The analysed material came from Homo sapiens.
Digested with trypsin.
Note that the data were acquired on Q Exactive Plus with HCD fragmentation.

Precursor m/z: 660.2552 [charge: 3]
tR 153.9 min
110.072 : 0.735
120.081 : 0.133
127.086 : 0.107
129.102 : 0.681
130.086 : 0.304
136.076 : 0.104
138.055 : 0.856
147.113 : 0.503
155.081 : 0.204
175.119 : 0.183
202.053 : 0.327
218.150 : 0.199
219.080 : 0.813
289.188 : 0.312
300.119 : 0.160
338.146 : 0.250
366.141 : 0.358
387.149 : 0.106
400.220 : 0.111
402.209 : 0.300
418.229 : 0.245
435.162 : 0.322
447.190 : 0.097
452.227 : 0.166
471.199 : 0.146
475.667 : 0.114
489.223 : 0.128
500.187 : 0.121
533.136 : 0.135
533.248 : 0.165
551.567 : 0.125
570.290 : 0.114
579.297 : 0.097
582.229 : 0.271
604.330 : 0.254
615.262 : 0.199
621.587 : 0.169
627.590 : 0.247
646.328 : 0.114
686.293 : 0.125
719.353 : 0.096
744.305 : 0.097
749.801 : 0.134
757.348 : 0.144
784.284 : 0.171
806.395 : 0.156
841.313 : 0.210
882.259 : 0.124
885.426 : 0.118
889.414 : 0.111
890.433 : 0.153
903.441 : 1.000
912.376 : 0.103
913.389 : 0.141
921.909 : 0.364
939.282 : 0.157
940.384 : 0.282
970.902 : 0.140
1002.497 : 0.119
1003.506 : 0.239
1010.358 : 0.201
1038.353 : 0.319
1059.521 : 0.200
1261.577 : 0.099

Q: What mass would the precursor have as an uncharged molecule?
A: (m/z − 1.00728) × 3 = 1977.744 Da.

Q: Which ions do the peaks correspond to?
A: 110.072: immonium H | 120.081: immonium F | 129.102: y1-H2O | 130.086: y1-NH3 | 147.113: y1 | 218.150: y2 | 289.188: y3 | 300.119: int. PSD | 387.149: int. PSDS | 400.220: y4-H2O | 418.229: y4 | 452.227: y9++ | 604.330: y6 | 615.262: int. PSDSVE | 627.590: p-H3PO4+++ | 719.353: y7 | 806.395: y8 | 885.426: y9-H2O | 903.441: y9 | 1002.497: y10 | 1059.521: y11

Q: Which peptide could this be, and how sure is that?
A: ADHS[+79.9663]FS[+79.9663]DGVPSDSVEAAK
Assignment confidence: 99%

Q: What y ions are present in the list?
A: y1, y2, y3, y4, y6, y7, y8, y9, y10 and y11.

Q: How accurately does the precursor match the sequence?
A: The theoretical value, m/z 660.2538, yields a relative error of +2.2 ppm.

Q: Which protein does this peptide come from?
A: Nucleosome assembly protein 1-like 4 (NAP1L4, Q99733), residues 2 to 19.

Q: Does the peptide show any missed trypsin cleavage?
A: None were missed.